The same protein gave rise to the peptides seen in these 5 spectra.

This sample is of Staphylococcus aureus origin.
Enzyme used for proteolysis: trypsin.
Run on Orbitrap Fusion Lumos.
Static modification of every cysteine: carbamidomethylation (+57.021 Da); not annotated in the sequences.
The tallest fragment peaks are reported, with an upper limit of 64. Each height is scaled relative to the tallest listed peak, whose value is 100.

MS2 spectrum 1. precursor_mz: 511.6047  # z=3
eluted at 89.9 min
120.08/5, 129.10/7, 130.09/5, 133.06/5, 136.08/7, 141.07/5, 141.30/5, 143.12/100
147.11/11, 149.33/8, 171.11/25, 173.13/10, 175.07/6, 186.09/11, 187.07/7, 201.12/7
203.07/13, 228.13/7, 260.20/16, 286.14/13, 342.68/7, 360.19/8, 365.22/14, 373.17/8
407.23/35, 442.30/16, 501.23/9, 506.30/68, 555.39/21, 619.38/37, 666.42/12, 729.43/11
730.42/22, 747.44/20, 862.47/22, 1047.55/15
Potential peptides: {"GLDSLNADQLVM[+15.9949]LK": 0.99}
Interpreted peaks:
m/z 129.10: y(1)-H2O
m/z 130.09: y(1)-NH3
m/z 143.12: a(2)
m/z 147.11: y(1)
m/z 171.11: b(2)
m/z 173.13: internal SL-CO
m/z 175.07: internal DS-CO
m/z 186.09: internal NA
m/z 187.07: internal AD
m/z 201.12: internal SL
m/z 203.07: internal DS
m/z 228.13: internal LN
m/z 260.20: y(2)
m/z 286.14: b(3)
m/z 360.19: internal LVM[+15.9949]
m/z 373.17: b(4)
m/z 407.23: y(3)
m/z 442.30: y(4)-CH4SO
m/z 506.30: y(4)
m/z 555.39: y(5)-CH4SO
m/z 619.38: y(5)
m/z 730.42: y(6)-NH3
m/z 747.44: y(6)
m/z 862.47: y(7)
m/z 1047.55: y(9)

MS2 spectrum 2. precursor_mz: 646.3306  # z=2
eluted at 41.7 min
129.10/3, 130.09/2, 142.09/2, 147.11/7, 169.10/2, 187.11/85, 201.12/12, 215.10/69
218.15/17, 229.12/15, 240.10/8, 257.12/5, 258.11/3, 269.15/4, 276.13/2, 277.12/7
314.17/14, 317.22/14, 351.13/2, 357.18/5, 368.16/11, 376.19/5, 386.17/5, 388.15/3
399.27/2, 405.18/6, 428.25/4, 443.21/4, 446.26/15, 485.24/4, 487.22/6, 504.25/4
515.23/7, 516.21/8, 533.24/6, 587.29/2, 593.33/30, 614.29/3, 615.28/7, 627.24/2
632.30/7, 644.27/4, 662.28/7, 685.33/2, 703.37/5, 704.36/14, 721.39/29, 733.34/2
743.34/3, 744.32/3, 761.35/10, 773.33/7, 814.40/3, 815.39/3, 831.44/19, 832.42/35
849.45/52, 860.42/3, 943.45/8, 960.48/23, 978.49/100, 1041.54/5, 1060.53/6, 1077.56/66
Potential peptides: {"DVVEQQFEVAK": 0.99}
Interpreted peaks:
m/z 129.10: y(1)-H2O
m/z 130.09: y(1)-NH3
m/z 147.11: y(1)
m/z 187.11: a(2)
m/z 201.12: y(2)-NH3
m/z 215.10: b(2)
m/z 218.15: y(2)
m/z 229.12: internal VE
m/z 240.10: internal EQ-H2O
m/z 257.12: internal QQ
m/z 258.11: internal EQ
m/z 276.13: internal QF
m/z 277.12: internal FE
m/z 314.17: b(3)
m/z 317.22: y(3)
m/z 357.18: internal VEQ
m/z 368.16: internal EQQ-H2O
m/z 376.19: internal FEV
m/z 386.17: internal EQQ
m/z 405.18: internal QFE
m/z 428.25: y(4)-H2O
m/z 443.21: b(4)
m/z 446.26: y(4)
m/z 485.24: internal VEQQ
m/z 504.25: internal QFEV
m/z 533.24: internal EQQF
m/z 593.33: y(5)
m/z 704.36: y(6)-NH3
m/z 721.39: y(6)
m/z 831.44: y(7)-H2O
m/z 832.42: y(7)-NH3
m/z 849.45: y(7)
m/z 960.48: y(8)-H2O
m/z 978.49: y(8)
m/z 1060.53: y(9)-NH3
m/z 1077.56: y(9)

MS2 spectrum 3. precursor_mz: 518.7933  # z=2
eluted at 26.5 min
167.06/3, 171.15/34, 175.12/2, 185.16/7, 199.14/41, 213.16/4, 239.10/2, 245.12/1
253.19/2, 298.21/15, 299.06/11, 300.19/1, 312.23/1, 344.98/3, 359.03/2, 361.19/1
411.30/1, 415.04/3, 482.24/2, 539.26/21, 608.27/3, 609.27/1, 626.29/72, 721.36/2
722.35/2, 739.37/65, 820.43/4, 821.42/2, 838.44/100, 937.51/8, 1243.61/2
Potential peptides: {"VVVLSGGYSR": 0.99}
Interpreted peaks:
m/z 171.15: a(2)
m/z 175.12: y(1)
m/z 185.16: internal VL-CO
m/z 199.14: b(2)
m/z 213.16: internal VL
m/z 245.12: y(2)-NH3
m/z 298.21: b(3)
m/z 300.19: internal VLS
m/z 312.23: internal VVL
m/z 361.19: y(7)-H2O++
m/z 411.30: b(4)
m/z 482.24: y(4)
m/z 539.26: y(5)
m/z 608.27: y(6)-H2O
m/z 626.29: y(6)
m/z 721.36: y(7)-H2O
m/z 722.35: y(7)-NH3
m/z 739.37: y(7)
m/z 820.43: y(8)-H2O
m/z 821.42: y(8)-NH3
m/z 838.44: y(8)
m/z 937.51: y(9)

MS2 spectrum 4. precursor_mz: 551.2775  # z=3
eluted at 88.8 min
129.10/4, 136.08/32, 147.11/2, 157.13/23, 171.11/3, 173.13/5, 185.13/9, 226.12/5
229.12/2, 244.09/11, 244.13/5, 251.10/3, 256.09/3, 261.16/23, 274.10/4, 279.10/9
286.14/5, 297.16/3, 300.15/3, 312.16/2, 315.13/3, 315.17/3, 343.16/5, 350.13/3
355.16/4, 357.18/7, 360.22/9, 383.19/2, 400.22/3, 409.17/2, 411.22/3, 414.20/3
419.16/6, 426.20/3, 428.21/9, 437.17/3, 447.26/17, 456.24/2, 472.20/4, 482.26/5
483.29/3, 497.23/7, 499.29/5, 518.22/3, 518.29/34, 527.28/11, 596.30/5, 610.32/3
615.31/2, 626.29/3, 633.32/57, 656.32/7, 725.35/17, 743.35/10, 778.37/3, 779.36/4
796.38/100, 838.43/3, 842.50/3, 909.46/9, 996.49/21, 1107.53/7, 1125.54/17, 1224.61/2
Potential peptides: {"ALGDAVESIYDASVNK": 0.99}
Interpreted peaks:
m/z 129.10: y(1)-H2O
m/z 136.08: imm(Y)
m/z 147.11: y(1)
m/z 157.13: a(2)
m/z 171.11: internal LG
m/z 185.13: b(2)
m/z 229.12: internal VE
m/z 244.09: internal GDA
m/z 244.13: y(2)-NH3
m/z 251.10: internal YD-CO
m/z 256.09: internal DAS-H2O
m/z 261.16: y(2)
m/z 274.10: internal DAS
m/z 279.10: internal YD
m/z 286.14: internal LGD
m/z 300.15: internal AVE
m/z 343.16: internal GDAV
m/z 350.13: internal YDA
m/z 357.18: b(4)
m/z 360.22: y(3)
m/z 400.22: a(5)
m/z 428.21: b(5)
m/z 437.17: internal YDAS
m/z 447.26: y(4)
m/z 499.29: a(6)
m/z 518.29: y(5)
m/z 527.28: b(6)
m/z 615.31: y(6)-H2O
m/z 633.32: y(6)
m/z 656.32: b(7)
m/z 725.35: b(8)-H2O
m/z 743.35: b(8)
m/z 778.37: y(7)-H2O
m/z 779.36: y(7)-NH3
m/z 796.38: y(7)
m/z 838.43: b(9)-H2O
m/z 909.46: y(8)
m/z 996.49: y(9)
m/z 1107.53: y(10)-H2O
m/z 1125.54: y(10)
m/z 1224.61: y(11)

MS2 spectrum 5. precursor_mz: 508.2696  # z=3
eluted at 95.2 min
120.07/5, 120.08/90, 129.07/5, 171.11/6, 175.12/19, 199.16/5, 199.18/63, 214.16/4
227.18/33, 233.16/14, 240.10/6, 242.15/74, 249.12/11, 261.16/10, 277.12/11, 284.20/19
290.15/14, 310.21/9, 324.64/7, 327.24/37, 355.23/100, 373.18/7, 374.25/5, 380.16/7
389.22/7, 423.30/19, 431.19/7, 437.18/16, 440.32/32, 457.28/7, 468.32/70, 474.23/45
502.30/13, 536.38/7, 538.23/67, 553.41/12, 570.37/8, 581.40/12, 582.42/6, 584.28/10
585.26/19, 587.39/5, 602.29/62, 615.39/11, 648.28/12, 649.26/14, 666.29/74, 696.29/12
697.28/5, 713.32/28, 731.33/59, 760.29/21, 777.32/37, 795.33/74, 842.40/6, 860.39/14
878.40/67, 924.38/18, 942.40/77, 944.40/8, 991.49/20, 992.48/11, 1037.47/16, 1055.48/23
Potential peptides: {"ILGAILFEQTM[+15.9949]DR": 0.99}
Interpreted peaks:
m/z 120.08: imm(F)
m/z 129.07: internal GA
m/z 171.11: internal LG
m/z 175.12: y(1)
m/z 199.18: a(2)
m/z 227.18: b(2)
m/z 233.16: internal LF-CO
m/z 242.15: internal LGA
m/z 249.12: internal FE-CO
m/z 261.16: internal LF
m/z 277.12: internal FE
m/z 284.20: b(3)
m/z 290.15: y(2)
m/z 324.64: y(5)-H2O++
m/z 327.24: a(4)
m/z 355.23: b(4)
m/z 373.18: y(3)-CH4SO
m/z 374.25: internal ILF
m/z 437.18: y(3)
m/z 440.32: a(5)
m/z 468.32: b(5)
m/z 474.23: y(4)-CH4SO
m/z 538.23: y(4)
m/z 553.41: a(6)
m/z 581.40: b(6)
m/z 602.29: y(5)-CH4SO
m/z 648.28: y(5)-H2O
m/z 649.26: y(5)-NH3
m/z 666.29: y(5)
m/z 731.33: y(6)-CH4SO
m/z 777.32: y(6)-H2O
m/z 795.33: y(6)
m/z 878.40: y(7)-CH4SO
m/z 924.38: y(7)-H2O
m/z 942.40: y(7)
m/z 991.49: y(8)-CH4SO
m/z 1037.47: y(8)-H2O
m/z 1055.48: y(8)

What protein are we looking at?
Fructose-bisphosphate aldolase class 1 (fda, P67472).

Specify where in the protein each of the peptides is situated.
ILGAILFEQTMDR (68-80), DVVEQQFEVAK (153-163), GLDSLNADQLVMLK (199-212), VVVLSGGYSR (234-243), ALGDAVESIYDASVNK (280-295).

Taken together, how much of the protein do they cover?
That is 64 of 296 residues, so 22%.